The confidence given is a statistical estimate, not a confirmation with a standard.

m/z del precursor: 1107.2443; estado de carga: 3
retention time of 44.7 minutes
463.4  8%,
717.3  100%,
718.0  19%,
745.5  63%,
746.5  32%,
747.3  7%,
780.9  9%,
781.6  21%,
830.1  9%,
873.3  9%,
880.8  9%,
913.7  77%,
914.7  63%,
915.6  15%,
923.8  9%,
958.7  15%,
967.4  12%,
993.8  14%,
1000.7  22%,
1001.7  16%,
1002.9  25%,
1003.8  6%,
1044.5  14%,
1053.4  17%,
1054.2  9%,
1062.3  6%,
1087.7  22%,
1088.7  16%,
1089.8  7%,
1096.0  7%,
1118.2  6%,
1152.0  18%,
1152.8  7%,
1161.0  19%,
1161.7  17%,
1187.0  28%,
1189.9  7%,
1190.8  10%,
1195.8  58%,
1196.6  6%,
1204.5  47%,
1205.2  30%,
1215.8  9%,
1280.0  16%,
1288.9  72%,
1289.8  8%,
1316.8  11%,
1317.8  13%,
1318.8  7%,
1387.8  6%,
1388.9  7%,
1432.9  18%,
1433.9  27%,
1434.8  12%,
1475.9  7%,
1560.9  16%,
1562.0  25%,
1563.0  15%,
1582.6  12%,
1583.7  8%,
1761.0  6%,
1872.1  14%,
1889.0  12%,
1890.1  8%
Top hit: (tmt)-TEIK(tmt)EEEDQPSTSATQSSPAPGQSK(tmt)
Confidence: secure
PTMs: a TMT 6/10/11-plex tag on the N-terminus, a TMT 6/10/11-plex tag on K4 and a TMT 6/10/11-plex tag on K25
Bond coverage: 14 of 24
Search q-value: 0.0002
From protein: Histone acetyltransferase p300 (EP300, Q09472)
Position in protein: 1021-1045
Neutral mass: 3318.711 Da
Explained peaks: y2+ at 463.4, b8++ at 717.3, y5+ at 745.5, y5+ iso1 at 746.5, b9++ at 780.9, b11++ at 873.3, y16++ at 880.8, y7+ at 913.7, b12++ at 923.8, b13++ at 967.4, b14-H2O++ or y18-NH3++ at 993.8, y8+ at 1000.7, y8+ iso1 at 1001.7, b14++ at 1002.9, b15++ at 1053.4, y9+ at 1087.7, y9+ iso1 at 1088.7, b17++ at 1161.0, y21++ at 1195.8, b18++ at 1204.5, y10+ at 1215.8, y11+ at 1316.8, b7+ at 1317.8, b7+ iso1 at 1318.8, y12+ at 1387.8, y12+ iso1 at 1388.9, b8+ at 1432.9, b9+ at 1560.9

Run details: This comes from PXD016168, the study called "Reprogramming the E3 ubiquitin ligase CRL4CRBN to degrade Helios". The sample was prepared from Homo sapiens. Sample conditions: run type: fraction series; strain: Jurkat; material: cells; health: T-cell acute lymphoblastic leukemia cell line; time: 4 hours; tmt channels: vehicle (DMSO) x3, ALV1 1 µM, ALV2 1 µM; fraction: 18. Protein cleavage by trypsin. Instrument and fragmentation method: Orbitrap Fusion Lumos, CID. Fragment tolerance: 0.5 m/z.